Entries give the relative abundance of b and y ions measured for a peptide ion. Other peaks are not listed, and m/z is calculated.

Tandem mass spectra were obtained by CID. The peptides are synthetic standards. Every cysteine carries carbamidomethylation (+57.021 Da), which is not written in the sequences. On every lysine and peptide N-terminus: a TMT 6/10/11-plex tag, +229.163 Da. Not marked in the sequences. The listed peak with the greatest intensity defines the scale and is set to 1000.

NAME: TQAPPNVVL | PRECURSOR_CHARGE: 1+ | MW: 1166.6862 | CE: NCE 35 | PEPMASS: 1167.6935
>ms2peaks
459.276: 210 b2 | 530.314: 540 b3 | 541.334: 10 y5 | 627.366: 60 b4 | 638.387: 830 y6 | 709.424: 50 y7 |
837.483: 20 y8 | 838.462: 230 b6 | 937.530: 720 b7 | 1036.599: 1000 b8

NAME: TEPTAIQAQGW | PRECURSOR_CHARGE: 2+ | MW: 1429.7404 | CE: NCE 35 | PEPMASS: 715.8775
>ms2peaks
262.119: 53 y2 | 331.218: 40 b1 | 390.177: 80 y3 | 460.260: 187 b2 | 461.214: 200 y4 | 557.313: 147 b3 |
589.273: 533 y5 | 658.361: 107 b4 | 702.357: 187 y6 | 729.398: 307 b5 | 773.394: 53 y7 | 842.482: 1000 b6 |
970.541: 360 b7 | 971.495: 293 y9 | 1041.578: 253 b8 | 1100.537: 13 y10 | 1169.636: 147 b9 | 1226.658: 53 b10

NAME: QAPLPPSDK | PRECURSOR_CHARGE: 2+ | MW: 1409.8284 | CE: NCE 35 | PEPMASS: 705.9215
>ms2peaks
358.229: 450 b1 | 376.276: 470 y1 | 386.724: 90 y5²⁺ | 429.266: 500 b2 | 491.303: 40 y2 | 491.792: 10 y7²⁺ |
526.319: 80 b3 | 527.311: 40 y8²⁺ | 578.335: 50 y3 | 639.403: 650 b4 | 675.387: 150 y4 | 736.456: 20 b5 |
772.440: 1000 y5 | 885.524: 50 y6 | 920.540: 20 b7 | 982.577: 610 y7 | 1035.567: 310 b8 | 1053.614: 220 y8

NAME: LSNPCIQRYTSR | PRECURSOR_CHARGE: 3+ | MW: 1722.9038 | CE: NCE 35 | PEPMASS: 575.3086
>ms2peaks
175.119: 62 y1 | 262.151: 31 y2 | 263.635: 16 y4²⁺ | 343.254: 94 b1 | 363.199: 62 y3 | 405.714: 16 y6²⁺ |
430.286: 94 b2 | 462.257: 78 y7²⁺ | 526.262: 312 y4 | 542.272: 125 y8²⁺ | 544.329: 1000 b3 | 590.798: 156 y9²⁺ |
599.832: 203 b8²⁺ | 641.382: 31 b4 | 647.820: 78 y10²⁺ | 681.364: 109 b9²⁺ | 682.363: 62 y5 | 691.336: 422 y11²⁺ |
731.887: 141 b10²⁺ | 775.403: 594 b11²⁺ | 801.413: 188 b5 | 914.497: 78 b6 | 1042.555: 31 b7

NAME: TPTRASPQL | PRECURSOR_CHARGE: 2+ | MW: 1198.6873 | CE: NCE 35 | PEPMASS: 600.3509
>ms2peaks
331.218: 277 b1 | 343.213: 64 b4²⁺ | 357.213: 213 y3 | 378.732: 43 b5²⁺ | 386.719: 64 y7²⁺ | 422.248: 170 b6²⁺ |
444.245: 64 y4 | 470.774: 85 b7²⁺ | 515.282: 21 y5 | 529.318: 64 b3 | 534.804: 1000 b8²⁺ | 685.419: 21 b4 |
756.457: 64 b5 | 843.489: 85 b6 | 869.484: 660 y8